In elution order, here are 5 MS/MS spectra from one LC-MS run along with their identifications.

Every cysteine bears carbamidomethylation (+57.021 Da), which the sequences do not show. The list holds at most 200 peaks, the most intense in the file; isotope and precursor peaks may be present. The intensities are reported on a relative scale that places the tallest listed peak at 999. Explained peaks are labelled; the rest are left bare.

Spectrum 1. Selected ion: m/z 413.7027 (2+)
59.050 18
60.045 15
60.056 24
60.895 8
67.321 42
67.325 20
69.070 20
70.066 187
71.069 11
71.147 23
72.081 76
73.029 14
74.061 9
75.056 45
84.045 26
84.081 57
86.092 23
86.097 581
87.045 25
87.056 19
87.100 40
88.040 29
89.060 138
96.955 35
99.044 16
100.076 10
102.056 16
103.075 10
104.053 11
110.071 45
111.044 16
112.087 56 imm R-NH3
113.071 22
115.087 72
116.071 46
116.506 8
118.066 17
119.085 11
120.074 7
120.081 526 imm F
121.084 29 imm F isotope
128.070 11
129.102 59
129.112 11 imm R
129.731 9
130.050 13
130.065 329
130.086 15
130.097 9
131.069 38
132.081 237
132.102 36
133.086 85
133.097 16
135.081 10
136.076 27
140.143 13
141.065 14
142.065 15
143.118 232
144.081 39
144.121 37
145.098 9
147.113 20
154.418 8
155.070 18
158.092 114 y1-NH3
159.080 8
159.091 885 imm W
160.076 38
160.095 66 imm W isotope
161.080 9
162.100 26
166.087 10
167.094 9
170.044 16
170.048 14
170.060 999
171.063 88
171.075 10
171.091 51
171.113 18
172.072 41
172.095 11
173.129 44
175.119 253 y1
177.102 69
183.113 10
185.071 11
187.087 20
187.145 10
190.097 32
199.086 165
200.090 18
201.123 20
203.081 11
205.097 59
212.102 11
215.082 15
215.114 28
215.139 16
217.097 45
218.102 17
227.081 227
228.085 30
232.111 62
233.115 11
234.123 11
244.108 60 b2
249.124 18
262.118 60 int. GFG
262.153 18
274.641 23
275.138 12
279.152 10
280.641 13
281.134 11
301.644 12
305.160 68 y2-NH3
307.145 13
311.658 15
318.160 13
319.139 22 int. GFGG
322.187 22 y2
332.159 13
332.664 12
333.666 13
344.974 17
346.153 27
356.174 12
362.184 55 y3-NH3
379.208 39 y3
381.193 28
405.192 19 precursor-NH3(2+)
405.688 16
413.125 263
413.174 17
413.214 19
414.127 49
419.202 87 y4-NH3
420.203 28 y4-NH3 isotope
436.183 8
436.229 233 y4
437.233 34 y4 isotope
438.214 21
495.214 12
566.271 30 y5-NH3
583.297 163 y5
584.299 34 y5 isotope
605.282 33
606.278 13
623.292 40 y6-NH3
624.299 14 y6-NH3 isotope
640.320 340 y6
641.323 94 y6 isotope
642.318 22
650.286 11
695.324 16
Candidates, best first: {"WGFGGFR": "99%"}
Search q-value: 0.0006
Residues the ladder does not order: none

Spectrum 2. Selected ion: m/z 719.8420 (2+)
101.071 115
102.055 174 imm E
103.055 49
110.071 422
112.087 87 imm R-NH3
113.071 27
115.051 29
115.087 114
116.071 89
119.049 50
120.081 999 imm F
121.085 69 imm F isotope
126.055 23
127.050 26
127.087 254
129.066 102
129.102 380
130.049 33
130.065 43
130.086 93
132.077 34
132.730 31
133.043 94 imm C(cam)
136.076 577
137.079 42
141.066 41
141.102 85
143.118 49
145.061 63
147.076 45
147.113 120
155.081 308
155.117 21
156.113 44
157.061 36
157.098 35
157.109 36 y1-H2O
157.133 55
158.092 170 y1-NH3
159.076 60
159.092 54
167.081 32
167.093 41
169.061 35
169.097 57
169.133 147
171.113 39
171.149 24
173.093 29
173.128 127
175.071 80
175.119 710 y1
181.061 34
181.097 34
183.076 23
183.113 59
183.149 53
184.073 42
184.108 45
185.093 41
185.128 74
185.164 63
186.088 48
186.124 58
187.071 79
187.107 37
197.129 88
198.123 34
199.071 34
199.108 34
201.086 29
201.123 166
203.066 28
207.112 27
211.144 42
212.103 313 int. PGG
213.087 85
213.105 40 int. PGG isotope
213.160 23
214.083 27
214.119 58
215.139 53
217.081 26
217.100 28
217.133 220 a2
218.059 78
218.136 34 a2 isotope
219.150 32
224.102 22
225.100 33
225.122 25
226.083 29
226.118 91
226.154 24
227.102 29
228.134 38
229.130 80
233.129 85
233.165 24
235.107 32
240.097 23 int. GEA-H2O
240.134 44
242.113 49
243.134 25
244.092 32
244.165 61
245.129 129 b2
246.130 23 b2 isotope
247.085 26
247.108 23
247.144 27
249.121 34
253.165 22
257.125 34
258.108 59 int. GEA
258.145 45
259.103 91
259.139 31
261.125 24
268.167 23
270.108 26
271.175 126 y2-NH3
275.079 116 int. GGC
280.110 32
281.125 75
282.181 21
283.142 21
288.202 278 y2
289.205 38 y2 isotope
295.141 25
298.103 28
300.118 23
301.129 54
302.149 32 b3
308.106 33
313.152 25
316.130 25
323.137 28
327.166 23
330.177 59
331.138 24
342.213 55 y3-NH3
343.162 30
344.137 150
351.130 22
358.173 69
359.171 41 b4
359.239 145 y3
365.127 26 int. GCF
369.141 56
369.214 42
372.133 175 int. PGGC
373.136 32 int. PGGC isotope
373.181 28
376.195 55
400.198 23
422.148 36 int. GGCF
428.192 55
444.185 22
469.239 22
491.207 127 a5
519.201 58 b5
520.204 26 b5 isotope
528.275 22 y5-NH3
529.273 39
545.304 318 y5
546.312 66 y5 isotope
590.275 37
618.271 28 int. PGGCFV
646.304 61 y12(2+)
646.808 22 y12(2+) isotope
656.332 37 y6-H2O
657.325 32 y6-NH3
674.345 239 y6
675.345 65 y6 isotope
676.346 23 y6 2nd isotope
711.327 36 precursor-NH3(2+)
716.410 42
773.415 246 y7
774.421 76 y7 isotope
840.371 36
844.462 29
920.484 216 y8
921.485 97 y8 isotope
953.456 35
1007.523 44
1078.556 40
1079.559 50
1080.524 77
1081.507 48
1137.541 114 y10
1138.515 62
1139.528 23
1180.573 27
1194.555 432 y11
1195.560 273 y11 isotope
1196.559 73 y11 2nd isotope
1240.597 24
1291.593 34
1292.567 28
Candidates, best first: {"FPGGCFVEGEALR": "99%"}
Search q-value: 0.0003
Residues the ladder does not order: G9-E10

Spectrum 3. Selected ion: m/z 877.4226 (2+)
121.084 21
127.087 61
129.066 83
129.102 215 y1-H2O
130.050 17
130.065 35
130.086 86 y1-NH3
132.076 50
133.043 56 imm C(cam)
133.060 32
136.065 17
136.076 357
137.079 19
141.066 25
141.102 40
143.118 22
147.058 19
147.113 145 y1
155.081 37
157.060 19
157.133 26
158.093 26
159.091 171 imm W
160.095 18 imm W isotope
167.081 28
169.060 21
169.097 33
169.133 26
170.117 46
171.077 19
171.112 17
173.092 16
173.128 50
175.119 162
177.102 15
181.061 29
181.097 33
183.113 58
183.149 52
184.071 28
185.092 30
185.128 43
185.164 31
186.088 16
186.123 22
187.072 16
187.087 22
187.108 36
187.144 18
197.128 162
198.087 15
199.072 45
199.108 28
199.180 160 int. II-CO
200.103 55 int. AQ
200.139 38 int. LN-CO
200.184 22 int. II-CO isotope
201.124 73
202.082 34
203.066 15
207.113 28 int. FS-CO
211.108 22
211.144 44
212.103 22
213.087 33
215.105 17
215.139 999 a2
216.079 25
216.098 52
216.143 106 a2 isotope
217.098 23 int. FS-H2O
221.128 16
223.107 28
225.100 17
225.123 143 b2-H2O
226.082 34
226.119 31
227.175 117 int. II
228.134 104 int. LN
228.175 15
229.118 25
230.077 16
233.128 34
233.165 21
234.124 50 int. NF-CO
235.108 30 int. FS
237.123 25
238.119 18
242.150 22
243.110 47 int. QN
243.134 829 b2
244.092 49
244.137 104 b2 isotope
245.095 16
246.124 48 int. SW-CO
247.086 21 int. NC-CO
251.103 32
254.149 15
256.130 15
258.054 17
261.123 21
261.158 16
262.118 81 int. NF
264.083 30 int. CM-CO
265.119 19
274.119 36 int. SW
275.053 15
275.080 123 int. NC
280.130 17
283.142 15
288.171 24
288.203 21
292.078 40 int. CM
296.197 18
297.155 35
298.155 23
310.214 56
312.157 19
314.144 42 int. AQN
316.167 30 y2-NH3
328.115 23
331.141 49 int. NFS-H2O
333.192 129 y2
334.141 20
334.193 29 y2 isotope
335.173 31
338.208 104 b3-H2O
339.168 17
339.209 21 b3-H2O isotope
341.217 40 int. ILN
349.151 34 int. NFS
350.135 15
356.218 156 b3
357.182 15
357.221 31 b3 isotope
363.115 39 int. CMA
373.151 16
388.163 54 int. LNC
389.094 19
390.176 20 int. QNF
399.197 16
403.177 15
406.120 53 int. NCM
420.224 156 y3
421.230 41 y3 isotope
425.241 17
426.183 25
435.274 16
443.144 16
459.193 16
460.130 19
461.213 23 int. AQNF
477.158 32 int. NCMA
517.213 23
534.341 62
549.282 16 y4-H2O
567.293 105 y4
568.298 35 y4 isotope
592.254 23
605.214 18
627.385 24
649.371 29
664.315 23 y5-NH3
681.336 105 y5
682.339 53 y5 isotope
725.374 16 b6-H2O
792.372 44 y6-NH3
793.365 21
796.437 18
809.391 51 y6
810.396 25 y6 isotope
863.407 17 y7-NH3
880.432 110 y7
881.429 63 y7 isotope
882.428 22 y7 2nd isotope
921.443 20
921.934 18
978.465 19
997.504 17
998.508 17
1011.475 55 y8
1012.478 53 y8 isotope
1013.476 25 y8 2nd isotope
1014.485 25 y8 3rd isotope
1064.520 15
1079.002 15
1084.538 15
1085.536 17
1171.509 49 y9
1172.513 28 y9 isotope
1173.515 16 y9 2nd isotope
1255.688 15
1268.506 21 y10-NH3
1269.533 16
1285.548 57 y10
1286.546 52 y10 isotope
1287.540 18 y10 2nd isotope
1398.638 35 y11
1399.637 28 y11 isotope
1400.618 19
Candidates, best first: {"EIILNCMAQNFSWK": "99%"}
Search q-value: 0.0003
Residues the ladder does not order: E1-I2

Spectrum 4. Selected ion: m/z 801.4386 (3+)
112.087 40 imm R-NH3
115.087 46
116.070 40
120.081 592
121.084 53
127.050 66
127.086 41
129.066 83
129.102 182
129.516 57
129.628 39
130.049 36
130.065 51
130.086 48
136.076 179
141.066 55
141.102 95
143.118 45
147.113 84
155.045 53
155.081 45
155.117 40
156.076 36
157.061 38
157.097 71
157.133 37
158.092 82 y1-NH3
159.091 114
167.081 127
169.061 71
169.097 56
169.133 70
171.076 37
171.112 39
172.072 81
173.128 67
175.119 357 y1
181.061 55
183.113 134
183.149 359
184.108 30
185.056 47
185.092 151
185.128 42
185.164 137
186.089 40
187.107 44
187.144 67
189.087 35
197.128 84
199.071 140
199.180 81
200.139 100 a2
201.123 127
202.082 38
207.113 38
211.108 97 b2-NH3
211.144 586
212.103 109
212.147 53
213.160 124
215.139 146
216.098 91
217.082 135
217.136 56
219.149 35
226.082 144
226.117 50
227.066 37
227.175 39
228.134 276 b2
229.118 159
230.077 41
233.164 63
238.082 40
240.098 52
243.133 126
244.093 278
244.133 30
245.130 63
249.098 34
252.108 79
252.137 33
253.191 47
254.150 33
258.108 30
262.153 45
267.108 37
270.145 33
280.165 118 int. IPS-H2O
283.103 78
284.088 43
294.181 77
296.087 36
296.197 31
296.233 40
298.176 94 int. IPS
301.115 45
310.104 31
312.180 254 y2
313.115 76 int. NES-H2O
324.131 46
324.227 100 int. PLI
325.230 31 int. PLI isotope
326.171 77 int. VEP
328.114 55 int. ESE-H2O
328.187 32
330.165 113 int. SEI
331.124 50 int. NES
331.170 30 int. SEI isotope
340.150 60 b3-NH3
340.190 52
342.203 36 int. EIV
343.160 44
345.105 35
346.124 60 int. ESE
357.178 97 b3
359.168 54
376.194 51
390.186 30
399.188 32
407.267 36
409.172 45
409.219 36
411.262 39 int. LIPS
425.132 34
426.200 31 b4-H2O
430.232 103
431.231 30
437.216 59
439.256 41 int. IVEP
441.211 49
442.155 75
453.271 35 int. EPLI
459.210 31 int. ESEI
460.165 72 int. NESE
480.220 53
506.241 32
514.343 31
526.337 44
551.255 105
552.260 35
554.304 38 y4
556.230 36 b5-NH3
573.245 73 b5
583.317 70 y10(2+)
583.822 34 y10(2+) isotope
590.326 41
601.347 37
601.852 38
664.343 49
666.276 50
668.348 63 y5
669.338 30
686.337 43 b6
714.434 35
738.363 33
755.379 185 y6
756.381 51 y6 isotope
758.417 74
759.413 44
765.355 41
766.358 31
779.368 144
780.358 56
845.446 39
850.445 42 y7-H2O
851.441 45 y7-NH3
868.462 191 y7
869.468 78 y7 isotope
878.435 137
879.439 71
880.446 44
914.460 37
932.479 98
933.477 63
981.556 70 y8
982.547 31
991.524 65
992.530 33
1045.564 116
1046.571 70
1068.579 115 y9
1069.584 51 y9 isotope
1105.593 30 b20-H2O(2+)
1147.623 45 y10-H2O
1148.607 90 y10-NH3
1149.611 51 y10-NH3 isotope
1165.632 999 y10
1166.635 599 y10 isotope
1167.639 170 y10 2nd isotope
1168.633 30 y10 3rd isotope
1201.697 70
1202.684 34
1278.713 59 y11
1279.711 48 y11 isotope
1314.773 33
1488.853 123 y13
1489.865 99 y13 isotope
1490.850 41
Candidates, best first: {"INESEIVEPLIPSILSNLEHR": "99%"}
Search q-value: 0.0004
Residues the ladder does not order: I1-N2, S4-E5, V7-E8, P9-L10, L18-E19

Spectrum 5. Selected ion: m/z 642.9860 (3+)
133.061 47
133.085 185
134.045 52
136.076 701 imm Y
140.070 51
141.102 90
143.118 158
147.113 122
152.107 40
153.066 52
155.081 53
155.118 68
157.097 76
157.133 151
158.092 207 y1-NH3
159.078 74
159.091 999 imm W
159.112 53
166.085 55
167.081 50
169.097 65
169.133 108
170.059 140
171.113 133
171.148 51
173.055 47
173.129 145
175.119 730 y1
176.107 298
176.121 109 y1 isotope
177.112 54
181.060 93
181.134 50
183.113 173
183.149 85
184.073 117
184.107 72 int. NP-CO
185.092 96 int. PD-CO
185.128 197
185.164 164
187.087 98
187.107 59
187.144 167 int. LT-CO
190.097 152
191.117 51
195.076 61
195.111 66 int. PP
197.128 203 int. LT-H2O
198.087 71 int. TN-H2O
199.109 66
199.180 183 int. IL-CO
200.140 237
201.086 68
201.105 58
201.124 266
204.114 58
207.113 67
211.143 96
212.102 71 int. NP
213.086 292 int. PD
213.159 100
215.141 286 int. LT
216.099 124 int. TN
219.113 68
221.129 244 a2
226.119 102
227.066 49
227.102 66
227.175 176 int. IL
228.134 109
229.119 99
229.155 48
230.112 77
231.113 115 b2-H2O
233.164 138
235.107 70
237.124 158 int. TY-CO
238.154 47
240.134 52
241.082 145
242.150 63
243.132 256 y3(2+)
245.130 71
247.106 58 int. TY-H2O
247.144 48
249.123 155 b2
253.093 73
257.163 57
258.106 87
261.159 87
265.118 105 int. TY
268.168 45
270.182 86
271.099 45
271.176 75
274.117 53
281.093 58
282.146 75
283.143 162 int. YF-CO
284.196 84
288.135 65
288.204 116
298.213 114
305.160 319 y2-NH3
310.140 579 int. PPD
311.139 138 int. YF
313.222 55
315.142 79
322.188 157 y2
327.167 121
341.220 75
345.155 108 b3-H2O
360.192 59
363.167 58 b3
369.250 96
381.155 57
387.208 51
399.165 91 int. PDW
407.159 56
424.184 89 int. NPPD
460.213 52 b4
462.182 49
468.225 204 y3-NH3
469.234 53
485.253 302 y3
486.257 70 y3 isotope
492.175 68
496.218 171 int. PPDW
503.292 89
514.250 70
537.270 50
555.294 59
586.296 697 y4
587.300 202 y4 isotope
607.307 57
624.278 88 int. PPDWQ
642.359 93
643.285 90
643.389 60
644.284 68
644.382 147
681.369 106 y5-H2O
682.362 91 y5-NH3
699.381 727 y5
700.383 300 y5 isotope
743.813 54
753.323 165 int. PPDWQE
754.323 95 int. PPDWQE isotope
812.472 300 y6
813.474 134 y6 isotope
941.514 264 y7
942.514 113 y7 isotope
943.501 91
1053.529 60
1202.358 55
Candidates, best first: {"FTNPPDWQEILTYFR": "99%"}
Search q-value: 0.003
Residues the ladder does not order: F1-T2, P5-Q8

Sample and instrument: Enzyme used for proteolysis: trypsin. Peptide fragmentation: HCD.